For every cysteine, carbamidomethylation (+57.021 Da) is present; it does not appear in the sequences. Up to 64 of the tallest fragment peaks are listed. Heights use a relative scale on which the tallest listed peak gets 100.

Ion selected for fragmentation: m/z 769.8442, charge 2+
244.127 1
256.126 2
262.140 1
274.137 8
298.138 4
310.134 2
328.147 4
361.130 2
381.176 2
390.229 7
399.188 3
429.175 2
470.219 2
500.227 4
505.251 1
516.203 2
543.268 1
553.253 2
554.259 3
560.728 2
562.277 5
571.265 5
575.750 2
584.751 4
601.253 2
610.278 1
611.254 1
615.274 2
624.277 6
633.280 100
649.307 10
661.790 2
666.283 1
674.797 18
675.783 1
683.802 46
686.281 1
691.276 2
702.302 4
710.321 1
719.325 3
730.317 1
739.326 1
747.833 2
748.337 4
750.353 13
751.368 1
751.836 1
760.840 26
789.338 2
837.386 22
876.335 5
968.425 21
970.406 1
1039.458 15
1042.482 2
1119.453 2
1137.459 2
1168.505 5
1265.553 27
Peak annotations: 633.280: y12^2; 683.802: y13^2; 1265.553: y12; 760.840: prec-H2O^2; 837.386: y8; 968.425: y9; 674.797: y13-H2O^2; 1039.458: y10; 750.353: y7; 649.307: y6; 274.137: b3; 390.229: y3; 624.277: y12-H2O^2; 562.277: y5; 1168.505: y11; 571.265: b6; 584.751: y11^2; 702.302: b7; 298.138: int. PEA; 328.147: int. TPE; 500.227: b5; 719.325: y14^2; 429.175: int. PEAM; 553.253: b6-H2O; 789.338: b8; 516.203: int. PEAMS; 256.126: b3-H2O; 361.130: int. TSGD; 310.134: int. TPE-H2O; 575.750: y11-H2O^2; 543.268: a6; 505.251: y4; 262.140: y2; 244.127: y2-H2O; 710.321: y14-H2O^2
Hits:
  TATPEAMSTSGDKDK (0.99)
Modified residues: none
Matched intensity: 89%
Bonds covered: 13 of 14
Observed mass: 1537.674 Da
Order taken from the database: D14-K15

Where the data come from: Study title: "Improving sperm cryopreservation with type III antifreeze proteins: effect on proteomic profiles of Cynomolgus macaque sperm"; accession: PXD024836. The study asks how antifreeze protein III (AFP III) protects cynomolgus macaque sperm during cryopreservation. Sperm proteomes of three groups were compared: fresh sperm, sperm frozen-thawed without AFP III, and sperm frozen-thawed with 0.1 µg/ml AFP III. Sample details: organism: Macaca fascicularis; material: sperm. Enzyme: trypsin. Analysis was carried out on timsTOF Pro.